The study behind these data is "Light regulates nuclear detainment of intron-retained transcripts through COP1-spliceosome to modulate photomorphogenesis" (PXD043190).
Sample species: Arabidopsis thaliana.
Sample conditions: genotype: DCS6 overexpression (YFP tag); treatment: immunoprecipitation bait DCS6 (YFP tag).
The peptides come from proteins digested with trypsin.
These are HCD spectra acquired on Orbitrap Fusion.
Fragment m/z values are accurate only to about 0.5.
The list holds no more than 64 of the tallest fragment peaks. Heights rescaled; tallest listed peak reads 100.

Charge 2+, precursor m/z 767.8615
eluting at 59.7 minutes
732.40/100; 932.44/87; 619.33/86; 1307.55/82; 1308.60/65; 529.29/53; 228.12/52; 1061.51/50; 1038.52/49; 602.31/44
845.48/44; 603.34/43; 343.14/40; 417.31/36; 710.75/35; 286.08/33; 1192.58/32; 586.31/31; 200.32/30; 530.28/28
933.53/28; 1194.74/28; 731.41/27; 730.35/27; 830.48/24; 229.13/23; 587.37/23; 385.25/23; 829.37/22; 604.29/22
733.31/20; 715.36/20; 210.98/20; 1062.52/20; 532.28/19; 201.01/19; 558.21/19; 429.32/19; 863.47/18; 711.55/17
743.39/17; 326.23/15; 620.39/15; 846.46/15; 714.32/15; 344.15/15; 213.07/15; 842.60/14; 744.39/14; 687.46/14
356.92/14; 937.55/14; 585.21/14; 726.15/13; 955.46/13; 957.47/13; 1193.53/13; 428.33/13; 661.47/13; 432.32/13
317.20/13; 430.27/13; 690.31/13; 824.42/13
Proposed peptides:
* NIDMESLISDQNR 99%
Modifications: none
Calculated mass: 1533.7093 Da
Bond coverage: 10 of 12
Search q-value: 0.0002
Protein's organism: Arabidopsis thaliana
Residues whose order the peaks leave open: Q11-R13
Matched peaks:
b2 228.12
b3-NH3 326.23
b3 343.14
y3 417.31
y4 532.28
b5-H2O 585.21
b5-NH3 586.31
y5-NH3 602.31
y5 619.33
y5 isotope 620.39
b6 690.31
y12++ 710.75
y6-H2O 714.32
y6-NH3 715.36
y6 732.40
y6 isotope 733.31
y7 845.48
y7 isotope 846.46
y8 932.44
y8 isotope 933.53
y9 1061.51
y9 isotope 1062.52
y10 1192.58
y10 isotope 1193.53
y11 1307.55
y11 isotope 1308.60